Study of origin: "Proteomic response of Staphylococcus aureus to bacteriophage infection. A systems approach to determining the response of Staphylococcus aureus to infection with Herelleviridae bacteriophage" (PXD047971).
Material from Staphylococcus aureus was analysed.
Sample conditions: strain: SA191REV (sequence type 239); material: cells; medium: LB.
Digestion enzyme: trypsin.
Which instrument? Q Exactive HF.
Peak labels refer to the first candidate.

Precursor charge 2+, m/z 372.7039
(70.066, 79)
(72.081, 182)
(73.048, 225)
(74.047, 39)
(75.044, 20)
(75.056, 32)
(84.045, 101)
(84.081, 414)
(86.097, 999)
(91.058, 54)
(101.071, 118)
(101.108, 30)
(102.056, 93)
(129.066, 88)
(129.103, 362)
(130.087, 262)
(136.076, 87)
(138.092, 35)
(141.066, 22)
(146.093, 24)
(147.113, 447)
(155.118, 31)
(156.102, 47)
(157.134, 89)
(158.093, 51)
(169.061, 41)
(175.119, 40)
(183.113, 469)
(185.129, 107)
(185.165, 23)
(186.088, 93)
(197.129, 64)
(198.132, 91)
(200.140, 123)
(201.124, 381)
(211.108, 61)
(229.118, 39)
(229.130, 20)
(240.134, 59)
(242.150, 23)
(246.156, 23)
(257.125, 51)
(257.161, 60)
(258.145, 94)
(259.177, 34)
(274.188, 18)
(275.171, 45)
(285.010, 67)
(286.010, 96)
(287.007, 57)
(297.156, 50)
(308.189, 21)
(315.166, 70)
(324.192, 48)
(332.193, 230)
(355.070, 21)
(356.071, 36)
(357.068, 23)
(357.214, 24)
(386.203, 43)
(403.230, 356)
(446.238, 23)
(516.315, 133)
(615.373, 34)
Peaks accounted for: [(84.045, "Imm-E-H2O"), (86.097, "Imm-L/I"), (102.056, "Imm-E"), (158.093, "a2+"), (169.061, "b2-NH3+"), (175.119, "y1+"), (186.088, "b2+"), (229.130, "y2-NH3+"), (246.156, "y2+"), (446.238, "y4+")]
Suggested sequence: NAIAEAR (probable, 95%)
Precursor error: +0.9 ppm
Share of listed intensity explained: 21%
Cleavages seen: 4 of 6
Protein's organism: Staphylococcus aureus
Neutral mass: 743.393 Da
Order taken from the database: N1-A2, A4-E5